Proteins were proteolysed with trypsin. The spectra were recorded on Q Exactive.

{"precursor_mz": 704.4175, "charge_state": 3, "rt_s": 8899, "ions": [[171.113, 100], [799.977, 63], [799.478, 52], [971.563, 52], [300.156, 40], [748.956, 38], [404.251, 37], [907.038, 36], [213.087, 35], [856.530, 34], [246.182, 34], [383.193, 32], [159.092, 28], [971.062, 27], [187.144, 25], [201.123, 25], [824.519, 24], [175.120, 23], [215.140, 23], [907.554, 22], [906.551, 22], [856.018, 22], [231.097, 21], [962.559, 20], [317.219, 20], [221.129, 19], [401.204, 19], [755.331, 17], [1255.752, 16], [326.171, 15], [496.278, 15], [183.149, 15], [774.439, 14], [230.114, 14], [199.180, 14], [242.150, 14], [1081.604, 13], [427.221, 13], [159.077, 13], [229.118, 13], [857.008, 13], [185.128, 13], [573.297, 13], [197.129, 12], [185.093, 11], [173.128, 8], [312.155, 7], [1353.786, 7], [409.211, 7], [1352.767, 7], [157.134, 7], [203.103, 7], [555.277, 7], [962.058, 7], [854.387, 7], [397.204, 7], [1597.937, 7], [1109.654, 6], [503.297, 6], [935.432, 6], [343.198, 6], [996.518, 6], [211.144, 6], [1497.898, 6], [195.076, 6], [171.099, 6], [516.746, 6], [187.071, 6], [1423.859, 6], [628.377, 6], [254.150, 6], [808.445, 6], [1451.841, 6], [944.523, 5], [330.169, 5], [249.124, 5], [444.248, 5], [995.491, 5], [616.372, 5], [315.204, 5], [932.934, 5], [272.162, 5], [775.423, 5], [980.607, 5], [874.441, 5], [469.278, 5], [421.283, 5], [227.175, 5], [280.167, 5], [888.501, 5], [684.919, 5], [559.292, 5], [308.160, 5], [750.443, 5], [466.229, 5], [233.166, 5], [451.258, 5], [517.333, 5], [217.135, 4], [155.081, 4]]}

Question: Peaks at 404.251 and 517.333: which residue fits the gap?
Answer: They sit 113.082 apart, and that matches leucine or isoleucine (L/I) (residue mass 113.084).

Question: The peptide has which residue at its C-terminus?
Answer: Lysine, written K.

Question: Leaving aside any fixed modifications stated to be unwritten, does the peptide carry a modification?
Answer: Negative.

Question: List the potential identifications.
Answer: AVETLTGALFQRPPLISAVK
Conf.: probable

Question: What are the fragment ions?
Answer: 171.113: b2, 230.114: int TGA, 242.150: int GAL, 246.182: y2, 272.162: a3, 300.156: b3, 312.155: int VET-H2O, 317.219: y3, 330.169: int VET, 343.198: int LTGA, 383.193: b4-H2O, 401.204: b4, 404.251: y4, 421.283: int PPLI, 496.278: b5-H2O, 517.333: y5, 628.377: y11 2+, 684.919: y12 2+, 748.956: y14 2+, 799.478: y15 2+, 799.977: y15 2+ M+1, 824.519: y8, 856.018: y16 2+, 906.551: y17 2+, 962.058: y18-H2O 2+, 962.559: y18-NH3 2+, 971.062: y18 2+, 971.563: y18 2+ M+1, 1255.752: y11, 1597.937: y15

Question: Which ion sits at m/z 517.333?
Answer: Peak m/z 517.333 -> y5: the last 5 residues (ISAVK), charge 1+.